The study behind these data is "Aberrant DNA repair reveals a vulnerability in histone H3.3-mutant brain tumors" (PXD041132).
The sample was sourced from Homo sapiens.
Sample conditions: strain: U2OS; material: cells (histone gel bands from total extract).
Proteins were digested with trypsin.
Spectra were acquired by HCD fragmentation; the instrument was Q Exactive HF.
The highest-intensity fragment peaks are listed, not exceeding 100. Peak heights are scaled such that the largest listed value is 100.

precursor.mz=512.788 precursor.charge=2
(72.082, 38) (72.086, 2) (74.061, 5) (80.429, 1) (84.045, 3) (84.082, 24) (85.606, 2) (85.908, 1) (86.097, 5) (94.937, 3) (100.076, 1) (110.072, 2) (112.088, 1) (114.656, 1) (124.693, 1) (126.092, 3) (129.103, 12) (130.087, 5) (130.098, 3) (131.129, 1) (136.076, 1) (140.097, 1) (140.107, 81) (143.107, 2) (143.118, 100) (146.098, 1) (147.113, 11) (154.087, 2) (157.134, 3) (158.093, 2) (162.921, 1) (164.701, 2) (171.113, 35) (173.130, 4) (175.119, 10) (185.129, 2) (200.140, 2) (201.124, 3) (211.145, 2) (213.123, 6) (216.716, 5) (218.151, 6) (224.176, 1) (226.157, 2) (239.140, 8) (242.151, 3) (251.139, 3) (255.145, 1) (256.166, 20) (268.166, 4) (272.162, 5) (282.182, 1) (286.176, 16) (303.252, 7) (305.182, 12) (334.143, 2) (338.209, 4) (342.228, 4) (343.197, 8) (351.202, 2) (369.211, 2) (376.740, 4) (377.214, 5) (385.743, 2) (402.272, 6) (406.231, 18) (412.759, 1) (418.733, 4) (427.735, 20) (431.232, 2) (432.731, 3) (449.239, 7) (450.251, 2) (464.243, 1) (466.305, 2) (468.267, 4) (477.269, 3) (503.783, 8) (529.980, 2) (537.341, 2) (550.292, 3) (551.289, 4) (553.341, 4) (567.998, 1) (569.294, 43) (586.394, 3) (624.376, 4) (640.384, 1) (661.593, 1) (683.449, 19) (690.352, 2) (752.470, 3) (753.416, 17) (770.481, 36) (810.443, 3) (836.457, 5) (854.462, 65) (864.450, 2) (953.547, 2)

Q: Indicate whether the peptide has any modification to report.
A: Yep: propionylation on K4.

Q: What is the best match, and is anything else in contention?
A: AVTK[Propionyl]YTSAK [fairly confident]

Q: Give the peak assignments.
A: 147.113: y1 | 218.151: y2 | 305.182: y3 | 406.231: y4 | 569.294: y5 | 753.416: y6 | 377.214: y6 2+ | 854.462: y7 | 427.735: y7 2+ | 477.269: y8 2+ | 171.113: b2 | 272.162: b3 | 129.103: y1-H2O | 130.087: y1-NH3 | 200.140: y2-H2O | 201.124: y2-NH3 | 551.289: y5-H2O | 836.457: y7-H2O | 418.733: y7-H2O 2+ | 468.267: y8-H2O 2+ | 143.118: a2 | 503.783: prec-H2O 2+ | 268.166: internal-TK[Propionyl]-H2O | 286.176: internal-TK[Propionyl] | 431.232: internal-TK[Propionyl]Y-H2O | 449.239: internal-TK[Propionyl]Y | 550.292: internal-TK[Propionyl]YT | 72.082: Imm-V | 74.061: Imm-T | 84.082: Imm-K-NH3 | 136.076: Imm-Y

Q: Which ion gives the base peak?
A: m/z 143.118, ion a2, the first 2 residues (AV), charge 1+, minus CO.

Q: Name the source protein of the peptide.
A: Histone H2B type 1-J (H2BC11, P06899), residues 118 to 126 (other genes whose proteins hold it: 2).